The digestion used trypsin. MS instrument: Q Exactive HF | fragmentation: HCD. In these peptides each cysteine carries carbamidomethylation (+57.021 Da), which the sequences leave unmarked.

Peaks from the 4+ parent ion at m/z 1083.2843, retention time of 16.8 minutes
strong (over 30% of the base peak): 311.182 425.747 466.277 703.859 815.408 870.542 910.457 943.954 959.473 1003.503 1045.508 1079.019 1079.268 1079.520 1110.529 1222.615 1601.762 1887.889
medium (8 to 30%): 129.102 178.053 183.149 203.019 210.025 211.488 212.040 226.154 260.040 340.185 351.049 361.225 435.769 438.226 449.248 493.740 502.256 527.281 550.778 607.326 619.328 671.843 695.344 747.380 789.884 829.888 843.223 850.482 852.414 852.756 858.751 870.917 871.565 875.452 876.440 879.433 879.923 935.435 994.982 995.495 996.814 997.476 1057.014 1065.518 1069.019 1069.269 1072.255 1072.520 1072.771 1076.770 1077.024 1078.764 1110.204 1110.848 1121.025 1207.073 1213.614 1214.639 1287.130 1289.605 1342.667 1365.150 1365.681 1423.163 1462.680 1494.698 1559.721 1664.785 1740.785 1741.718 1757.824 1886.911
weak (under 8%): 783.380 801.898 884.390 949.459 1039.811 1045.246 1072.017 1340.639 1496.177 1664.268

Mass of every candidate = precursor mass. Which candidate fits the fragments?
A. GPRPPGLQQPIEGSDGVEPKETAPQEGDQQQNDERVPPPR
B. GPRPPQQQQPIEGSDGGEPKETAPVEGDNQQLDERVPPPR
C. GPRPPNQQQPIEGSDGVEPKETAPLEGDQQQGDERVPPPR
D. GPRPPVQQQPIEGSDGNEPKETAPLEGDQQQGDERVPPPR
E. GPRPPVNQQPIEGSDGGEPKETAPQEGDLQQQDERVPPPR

C = GPRPPNQQQPIEGSDGVEPKETAPLEGDQQQGDERVPPPR.

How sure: secure, 99%
Explained peaks: int(PK) = 226.154 | b3 = 311.182 | int(PIE) = 340.185 | y6^2 = 361.225 | y7^2 = 425.747 | b8^2 = 438.226 | y4-17 = 449.248 | y4 = 466.277 | b9-17^2 = 493.740 | b9^2 = 502.256 | int(PKETA) = 527.281 | b10^2 = 550.778 | b11^2 = 607.326 | b6 = 619.328 | b12^2 = 671.843 | y12-17^2 = 695.344 | y12^2 = 703.859 | b7 = 747.380 | y14^2 = 789.884 | y22^3 = 815.408 | b16^2 = 829.888 | y7 = 850.482 | b17-17^2 = 870.917 | b8 = 875.452 | b17^2 = 879.433 | y25^3 = 910.457 | b18-17^2 = 935.435 | b18^2 = 943.954 | y17^2 = 959.473 | y18^2 = 994.982 | y28^3 = 996.814 | b9 = 1003.503 | y29^3 = 1039.811 | y19^2 = 1045.508 | y39^4 = 1069.019 | y39^4 iso1 = 1069.269 | precursor-18^4 = 1078.764 | precursor-17^4 = 1079.019 | precursor-17^4 iso1 = 1079.268 | precursor-17^4 iso2 = 1079.520 | b23^2 = 1207.073 | y22-18^2 = 1213.614 | y22^2 = 1222.615 | y23^2 = 1287.130 | y37^3 = 1340.639 | b12 = 1342.667 | b28^2 = 1462.680 | y28^2 = 1494.698 | b15 = 1601.762 | b33^2 = 1740.785 | b17 = 1757.824 | b18 = 1886.911